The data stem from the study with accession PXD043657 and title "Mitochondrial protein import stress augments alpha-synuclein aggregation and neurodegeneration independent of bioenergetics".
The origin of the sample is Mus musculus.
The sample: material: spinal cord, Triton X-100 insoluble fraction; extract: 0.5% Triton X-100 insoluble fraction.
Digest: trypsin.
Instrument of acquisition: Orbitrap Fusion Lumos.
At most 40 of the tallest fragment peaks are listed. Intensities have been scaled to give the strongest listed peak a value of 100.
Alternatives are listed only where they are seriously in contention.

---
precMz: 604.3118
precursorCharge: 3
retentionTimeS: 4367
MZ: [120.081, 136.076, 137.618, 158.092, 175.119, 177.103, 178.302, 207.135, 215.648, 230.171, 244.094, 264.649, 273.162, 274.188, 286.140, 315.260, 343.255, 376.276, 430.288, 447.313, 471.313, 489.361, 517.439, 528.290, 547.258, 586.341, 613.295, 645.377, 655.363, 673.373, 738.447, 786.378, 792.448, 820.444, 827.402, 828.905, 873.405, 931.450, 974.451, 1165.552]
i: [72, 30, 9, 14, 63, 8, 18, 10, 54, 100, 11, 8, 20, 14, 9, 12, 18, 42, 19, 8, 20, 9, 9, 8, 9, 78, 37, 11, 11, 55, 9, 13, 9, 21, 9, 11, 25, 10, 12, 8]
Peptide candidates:
1) [TMT6plex]-IQDSFTSEEDRVR (0.99)
Modifications: a TMT 6/10/11-plex tag on the N-terminus | Monoisotopic mass: 1809.9060 Da | Backbone bonds with an ion: 9 of 12 | Source protein: Partitioning defective 3 homolog (Pard3, Q99NH2) | Taxon: Mus musculus | Precursor neutral mass: 1809.914 Da
Fragment matches: 120.081 = Imm-F | 158.092 = y1-NH3 | 175.119 = y1 | 207.135 = y3-NH3²⁺ | 215.648 = y3²⁺ | 230.171 = whole tag | 244.094 = QD internal | 264.649 = y4-NH3²⁺ | 273.162 = y4²⁺ | 274.188 = y2 | 315.260 = a1 | 343.255 = b1 | 430.288 = y3 | 471.313 = b2 | 528.290 = y4-NH3 | 586.341 = b3 | 613.295 = y10²⁺ | 645.377 = a4 | 655.363 = b4-H2O | 673.373 = b4 | 786.378 = y6-NH3 | 792.448 = a5 | 820.444 = b5 | 873.405 = y7-NH3 | 974.451 = y8-NH3